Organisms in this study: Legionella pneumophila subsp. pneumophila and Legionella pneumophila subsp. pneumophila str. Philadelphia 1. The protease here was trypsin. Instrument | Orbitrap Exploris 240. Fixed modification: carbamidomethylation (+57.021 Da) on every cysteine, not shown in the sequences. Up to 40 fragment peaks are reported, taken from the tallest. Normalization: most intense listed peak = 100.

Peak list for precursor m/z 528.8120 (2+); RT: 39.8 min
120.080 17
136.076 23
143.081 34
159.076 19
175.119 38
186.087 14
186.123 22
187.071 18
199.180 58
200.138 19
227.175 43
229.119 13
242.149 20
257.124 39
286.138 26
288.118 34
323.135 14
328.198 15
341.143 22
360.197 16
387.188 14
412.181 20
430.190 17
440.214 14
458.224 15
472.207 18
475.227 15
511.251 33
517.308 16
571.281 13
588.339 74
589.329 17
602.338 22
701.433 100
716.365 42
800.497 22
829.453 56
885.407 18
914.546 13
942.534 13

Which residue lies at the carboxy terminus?
Arginine (R)

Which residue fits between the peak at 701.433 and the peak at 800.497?
Measured gap 99.064 versus residue mass 99.068: a match to valine (V).

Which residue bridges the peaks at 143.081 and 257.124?
The two peaks differ by 114.043; this matches asparagine (N), residue mass 114.043.

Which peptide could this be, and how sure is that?
AANVLAQITR (99%)

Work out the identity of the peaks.
b2 143.081, y1 175.119, b3 257.124, y4 517.308, y6 701.433, y7 800.497, y8 914.546

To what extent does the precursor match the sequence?
Error in ppm: +0.7 (calculated m/z 528.8116).

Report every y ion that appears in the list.
y1, y4, y6, y7 and y8.

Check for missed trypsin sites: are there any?
None.

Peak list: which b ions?
b2 and b3.